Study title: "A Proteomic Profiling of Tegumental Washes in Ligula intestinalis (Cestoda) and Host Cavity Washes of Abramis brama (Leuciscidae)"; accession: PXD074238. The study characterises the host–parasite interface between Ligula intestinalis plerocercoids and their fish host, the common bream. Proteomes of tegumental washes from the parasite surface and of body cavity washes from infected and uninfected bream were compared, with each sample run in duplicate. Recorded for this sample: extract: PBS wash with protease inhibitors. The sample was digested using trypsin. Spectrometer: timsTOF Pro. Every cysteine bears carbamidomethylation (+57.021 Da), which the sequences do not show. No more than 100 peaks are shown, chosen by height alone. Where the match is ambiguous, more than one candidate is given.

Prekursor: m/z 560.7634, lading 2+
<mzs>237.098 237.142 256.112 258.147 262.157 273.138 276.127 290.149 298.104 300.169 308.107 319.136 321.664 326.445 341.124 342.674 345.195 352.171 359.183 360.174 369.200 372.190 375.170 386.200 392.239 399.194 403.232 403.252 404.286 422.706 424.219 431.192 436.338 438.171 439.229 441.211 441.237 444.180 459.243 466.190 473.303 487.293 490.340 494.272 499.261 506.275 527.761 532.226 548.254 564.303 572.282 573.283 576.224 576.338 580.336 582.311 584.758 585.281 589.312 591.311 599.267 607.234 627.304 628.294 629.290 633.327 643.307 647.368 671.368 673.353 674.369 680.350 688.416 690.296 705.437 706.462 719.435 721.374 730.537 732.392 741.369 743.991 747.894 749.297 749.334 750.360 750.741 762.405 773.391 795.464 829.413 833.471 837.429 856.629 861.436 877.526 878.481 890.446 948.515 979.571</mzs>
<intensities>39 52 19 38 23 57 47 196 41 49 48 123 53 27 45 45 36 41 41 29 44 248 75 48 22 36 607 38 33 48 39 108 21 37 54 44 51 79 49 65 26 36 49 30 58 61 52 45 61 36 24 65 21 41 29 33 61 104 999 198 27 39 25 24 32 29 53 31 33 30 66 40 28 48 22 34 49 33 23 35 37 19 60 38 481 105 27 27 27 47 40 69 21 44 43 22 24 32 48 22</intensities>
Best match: [-17.0265]-QLFCWLDR
How sure: 80%
Alternative assignments: something unlisted (prob. 20%)
Annotated peaks: 589.312: y4 | 403.232: y3 | 749.334: y5 | 372.190: b3 | 290.149: y2 | 375.170: y5 2+ | 300.169: int. WL | 386.200: y3-NH3 | 308.107: int. FC | 532.226: b4 | 572.282: y4-NH3